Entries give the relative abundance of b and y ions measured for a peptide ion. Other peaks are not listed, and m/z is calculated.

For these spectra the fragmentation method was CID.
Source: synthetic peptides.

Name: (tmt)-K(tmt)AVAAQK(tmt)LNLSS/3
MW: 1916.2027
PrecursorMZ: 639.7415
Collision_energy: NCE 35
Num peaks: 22
294.218 18 b1²⁺
329.736 47 b2²⁺
379.270 100 b3²⁺
414.789 76 b4²⁺
450.308 47 b5²⁺
514.337 65 b6²⁺
533.293 6 y5
580.845 12 y9²⁺
587.428 24 b1
658.465 6 b2
692.966 59 b7²⁺
749.508 65 b8²⁺
757.534 18 b3
806.529 94 b9²⁺
828.571 29 b4
863.071 29 b10²⁺
890.551 24 y6
899.608 12 b5
1018.609 12 y7
1027.666 6 b6
1089.646 18 y8
1160.684 24 y9

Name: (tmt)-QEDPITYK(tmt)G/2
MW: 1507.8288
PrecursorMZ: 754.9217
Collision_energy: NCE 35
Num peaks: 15
358.229 8 b1
433.297 5 y2
487.271 12 b2
596.361 7 y3
602.298 96 b3
697.408 12 y4
699.351 5 b4
717.406 12 b8²⁺
810.492 1 y5
812.435 5 b5
907.545 100 y6
913.483 2 b6
1022.572 9 y7
1076.546 2 b7
1151.615 6 y8

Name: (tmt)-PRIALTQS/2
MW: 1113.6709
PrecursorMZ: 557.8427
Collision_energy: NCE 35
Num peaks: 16
234.108 6 y2
334.226 9 b4²⁺
335.156 5 y3
390.768 15 b5²⁺
394.735 2 y7²⁺
441.292 29 b6²⁺
448.240 3 y4
483.324 26 b2
505.321 100 b7²⁺
519.277 8 y5
596.408 7 b3
632.361 1 y6
667.445 11 b4
780.529 26 b5
881.577 26 b6
1009.636 2 b7

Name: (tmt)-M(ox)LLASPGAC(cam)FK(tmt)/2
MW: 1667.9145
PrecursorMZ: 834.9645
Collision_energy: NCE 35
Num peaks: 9
490.290 17 b2
603.374 33 b3
674.411 33 b4
761.443 50 b5
908.486 100 y6
995.518 67 y7
1066.555 50 y8
1179.639 33 y9
1292.723 17 y10

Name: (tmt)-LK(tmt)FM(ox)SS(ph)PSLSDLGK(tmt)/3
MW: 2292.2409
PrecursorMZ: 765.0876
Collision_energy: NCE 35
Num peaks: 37
273.694 3 y3²⁺
331.208 2 y4²⁺
343.254 7 b1
350.760 5 b2²⁺
376.276 44 y1
424.294 6 b3²⁺
431.266 2 y6²⁺
433.297 16 y2
474.782 6 y7²⁺
497.812 11 b4²⁺
523.308 14 y8²⁺
541.328 7 b5²⁺
546.381 30 y3
606.807 5 y9²⁺
624.827 8 b6²⁺
650.323 10 y10²⁺
661.408 16 y4
673.353 11 b7²⁺
700.512 23 b2
716.869 100 b8²⁺
723.841 16 y11²⁺
748.440 34 y5
773.411 6 b9²⁺
797.375 2 y12²⁺
816.927 11 b10²⁺
847.581 4 b3
861.524 21 y6
874.441 22 b11²⁺
930.983 9 b12²⁺
948.556 10 y7
959.494 8 b13²⁺
976.004 3 y13²⁺
994.616 5 b4
1045.609 61 y8
1081.648 2 b5
1212.607 1 y9
1299.640 3 y10

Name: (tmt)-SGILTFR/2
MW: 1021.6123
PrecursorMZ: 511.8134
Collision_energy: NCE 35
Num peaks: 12
175.119 35 y1
317.202 14 b1
322.187 10 y2
374.224 13 b2
423.235 8 y3
487.308 64 b3
536.319 13 y4
600.392 92 b4
649.403 6 y5
701.440 100 b5
706.425 29 y6
848.508 38 b6

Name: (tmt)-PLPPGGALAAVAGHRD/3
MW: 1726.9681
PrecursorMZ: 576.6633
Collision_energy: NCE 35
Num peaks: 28
278.135 1 y5²⁺
290.146 4 y2
327.223 2 b1
363.188 2 y7²⁺
398.707 4 y8²⁺
427.205 10 y3
440.307 8 b2
455.249 4 y9²⁺
484.226 28 y4
490.767 3 y10²⁺
519.278 13 y11²⁺
537.360 6 b3
547.789 29 y12²⁺
555.263 100 y5
634.413 6 b4
644.841 8 y14²⁺
654.332 20 y6
691.434 14 b5
701.383 3 y15²⁺
719.922 8 b14²⁺
725.369 22 y7
748.456 10 b6
796.406 11 y8
819.493 30 b7
909.490 2 y9
932.577 4 b8
1003.614 1 b9
1074.651 4 b10

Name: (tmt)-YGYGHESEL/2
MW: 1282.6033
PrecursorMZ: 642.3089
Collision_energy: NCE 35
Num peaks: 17
261.145 1 y2
348.177 3 y3
393.234 2 b1
404.203 22 b5²⁺
450.255 2 b2
468.724 74 b6²⁺
477.219 4 y4
512.240 53 b7²⁺
576.762 100 b8²⁺
613.318 10 b3
614.278 9 y5
670.340 11 b4
671.299 6 y6
807.399 21 b5
891.384 2 y8
936.441 15 b6
1023.473 3 b7

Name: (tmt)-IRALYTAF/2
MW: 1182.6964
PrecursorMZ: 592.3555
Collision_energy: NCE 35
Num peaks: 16
237.123 6 y2
338.171 1 y3
342.242 26 b4²⁺
343.254 6 b1
421.232 1 y7²⁺
423.774 14 b5²⁺
474.297 73 b6²⁺
499.355 8 b2
501.234 17 y4
509.816 100 b7²⁺
570.393 32 b3
683.477 13 b4
841.457 5 y7
846.540 15 b5
947.588 13 b6
1018.625 15 b7

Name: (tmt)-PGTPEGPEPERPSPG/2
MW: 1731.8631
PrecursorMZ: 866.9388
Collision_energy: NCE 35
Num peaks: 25
357.177 3 y4
384.244 17 b2
485.292 53 b3
513.278 26 y5
624.796 2 y12²⁺
642.321 2 y6
675.320 13 y13²⁺
688.854 61 b11²⁺
711.387 83 b5
737.380 4 b12²⁺
739.373 100 y7
768.409 15 b6
780.896 13 b13²⁺
829.423 21 b14²⁺
965.469 13 y9
994.504 93 b8
1022.490 91 y10
1091.557 1 b9
1151.533 2 y11
1220.600 21 b10
1248.585 81 y12
1349.633 5 y13
1376.701 3 b11
1406.655 6 y14
1560.786 5 b13

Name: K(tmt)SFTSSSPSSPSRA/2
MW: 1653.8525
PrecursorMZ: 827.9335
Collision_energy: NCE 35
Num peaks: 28
430.241 6 y4
438.215 1 y9²⁺
445.297 3 b2
477.758 2 b7²⁺
481.731 2 y10²⁺
517.273 5 y5
526.285 3 b8²⁺
532.254 1 y11²⁺
592.366 6 b3
605.789 4 y12²⁺
613.317 2 b10²⁺
649.305 9 y13²⁺
693.413 10 b4
701.358 18 y7
705.359 9 b12²⁺
780.445 35 b5
783.410 100 b13²⁺
788.390 17 y8
867.477 9 b6
875.422 4 y9
954.509 14 b7
962.454 7 y10
1063.501 5 y11
1138.594 4 b9
1210.570 8 y12
1225.626 12 b10
1297.602 4 y13
1409.711 2 b12

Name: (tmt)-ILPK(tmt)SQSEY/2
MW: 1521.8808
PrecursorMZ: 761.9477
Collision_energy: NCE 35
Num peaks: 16
343.254 45 b1
455.828 10 b4²⁺
456.338 45 b2
485.756 3 y6²⁺
499.344 5 b5²⁺
534.282 2 y7²⁺
553.391 3 b3
563.373 27 b6²⁺
590.824 5 y8²⁺
606.889 21 b7²⁺
671.411 100 b8²⁺
910.649 3 b4
970.504 4 y6
997.681 1 b5
1067.557 85 y7
1180.641 39 y8

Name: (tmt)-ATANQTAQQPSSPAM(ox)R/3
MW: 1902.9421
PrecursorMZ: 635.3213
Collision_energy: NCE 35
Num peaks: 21
301.207 2 b1
381.184 25 y7²⁺
393.191 1 y3
445.213 5 y8²⁺
473.292 3 b3
490.244 21 y4
509.243 11 y9²⁺
544.761 5 y10²⁺
577.276 8 y5
587.335 5 b4
595.285 4 y11²⁺
664.308 6 y6
715.394 9 b5
716.336 4 y13²⁺
761.361 100 y7
816.441 11 b6
887.478 33 b7
889.420 15 y8
1015.537 7 b8
1017.478 7 y9
1143.596 12 b9